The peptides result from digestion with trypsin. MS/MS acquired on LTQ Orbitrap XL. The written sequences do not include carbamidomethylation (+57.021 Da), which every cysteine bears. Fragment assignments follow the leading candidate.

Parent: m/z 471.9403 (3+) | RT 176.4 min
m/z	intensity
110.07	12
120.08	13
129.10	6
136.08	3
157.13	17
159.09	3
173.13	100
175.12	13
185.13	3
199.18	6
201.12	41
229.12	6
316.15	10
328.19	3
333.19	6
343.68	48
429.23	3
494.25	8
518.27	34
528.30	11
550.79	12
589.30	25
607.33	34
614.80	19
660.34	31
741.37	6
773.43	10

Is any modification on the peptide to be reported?
Nope.

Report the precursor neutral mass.
Subtract 1.00728 from the m/z and multiply the result by 3: 1412.799 Da.

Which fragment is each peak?
175.12 (y1), 333.19 (y3), 518.27 (y5), 589.30 (y6), 660.34 (y7), 773.43 (y8), 201.12 (b2), 316.15 (b3), 429.23 (b4), 528.30 (b5), 173.13 (a2), 157.13 (internal LA-CO), 185.13 (internal LA), 229.12 (internal LD), 328.19 (internal DIV)

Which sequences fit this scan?
SLDIVILAAGQGTR
How sure: secure, 99%